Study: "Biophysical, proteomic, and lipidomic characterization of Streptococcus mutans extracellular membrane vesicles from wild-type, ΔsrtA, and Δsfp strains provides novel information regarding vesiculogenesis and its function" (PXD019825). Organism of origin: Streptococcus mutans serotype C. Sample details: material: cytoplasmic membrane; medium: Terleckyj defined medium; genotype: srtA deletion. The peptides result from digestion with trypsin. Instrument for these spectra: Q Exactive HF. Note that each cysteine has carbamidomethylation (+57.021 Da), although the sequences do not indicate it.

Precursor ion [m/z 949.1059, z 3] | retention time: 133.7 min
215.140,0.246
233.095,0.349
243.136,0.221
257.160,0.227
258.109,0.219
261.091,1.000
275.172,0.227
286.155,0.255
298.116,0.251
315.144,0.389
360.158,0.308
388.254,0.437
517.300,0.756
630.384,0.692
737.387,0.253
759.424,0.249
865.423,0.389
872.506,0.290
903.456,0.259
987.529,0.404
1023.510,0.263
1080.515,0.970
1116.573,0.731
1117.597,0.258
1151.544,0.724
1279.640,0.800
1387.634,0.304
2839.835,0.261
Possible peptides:
1. EMVWQSSFAGWQEYEDLELELQK (confidence 0.99)
PTMs: none
Formula: C129H185N29O42S
Cleavages seen: 11 of 22
From protein: Trans-2-decenoyl-[acyl-carrier-protein] isomerase (fabM, Q8DSN0)
Protein positions: 215-237
Annotation: internal-LE-CO (215.140), a2 (233.095), internal-LE (243.136), y2-H2O (257.160), internal-QE (258.109), b2 (261.091), y2 (275.172), internal-VW (286.155), internal-WQ (315.144), b3 (360.158), y3 (388.254), y4 (517.300), y5 (630.384), y6 (759.424), y7 (872.506), y8 (987.529), y9 (1116.573), y10 (1279.640)